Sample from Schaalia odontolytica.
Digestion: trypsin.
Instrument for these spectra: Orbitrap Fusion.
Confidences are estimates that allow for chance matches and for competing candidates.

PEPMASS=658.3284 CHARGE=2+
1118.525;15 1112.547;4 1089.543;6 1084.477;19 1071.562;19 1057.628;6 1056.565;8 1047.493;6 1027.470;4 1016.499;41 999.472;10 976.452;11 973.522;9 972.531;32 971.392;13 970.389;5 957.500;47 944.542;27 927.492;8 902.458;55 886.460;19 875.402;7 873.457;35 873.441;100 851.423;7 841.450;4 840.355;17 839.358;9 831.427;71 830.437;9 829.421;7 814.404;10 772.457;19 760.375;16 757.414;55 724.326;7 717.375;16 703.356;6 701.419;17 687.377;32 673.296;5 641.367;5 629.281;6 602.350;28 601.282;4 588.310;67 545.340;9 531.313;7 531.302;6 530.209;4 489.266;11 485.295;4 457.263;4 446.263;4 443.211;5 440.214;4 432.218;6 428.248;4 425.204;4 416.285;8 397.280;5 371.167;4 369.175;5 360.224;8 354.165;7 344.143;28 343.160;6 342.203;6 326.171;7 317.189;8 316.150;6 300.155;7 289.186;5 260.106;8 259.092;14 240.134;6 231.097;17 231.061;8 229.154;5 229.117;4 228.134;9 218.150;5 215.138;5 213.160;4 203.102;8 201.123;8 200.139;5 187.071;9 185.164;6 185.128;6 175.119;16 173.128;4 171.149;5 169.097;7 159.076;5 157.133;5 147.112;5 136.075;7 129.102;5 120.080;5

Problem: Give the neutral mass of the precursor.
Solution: 1314.642 Da, the result of (m/z minus 1.00728) times 2.

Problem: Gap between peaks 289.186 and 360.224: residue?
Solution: A residue mass of 71.037, that of alanine (A), matches the observed gap of 71.038.

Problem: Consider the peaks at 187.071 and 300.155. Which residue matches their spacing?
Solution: The residue mass of leucine or isoleucine (L/I) is 113.084, which matches the gap of 113.084.

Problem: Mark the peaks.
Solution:
y1 147.112
y2 218.150
y3 289.186
y4 360.224
y5 489.266
y6 602.350
y7 717.375
y8 831.427
y9 902.458
y10 1016.499
b2 187.071
b3 300.155
b10 1027.470
y1-H2O 129.102
y2-H2O 200.139
y2-NH3 201.123
y10-NH3 999.472
a2 159.076
int. DLN 343.160

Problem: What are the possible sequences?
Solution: ADLNANDIEAAAK - 0.99

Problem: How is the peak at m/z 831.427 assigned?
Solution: m/z 831.427 is due to y8, that is, the last 8 residues (NDIEAAAK), charge 1+.

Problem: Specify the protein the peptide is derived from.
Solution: Large ribosomal subunit protein uL11 (rplK, A0A0V8S069), residues 116 to 128.

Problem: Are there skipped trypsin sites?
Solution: Count: 0.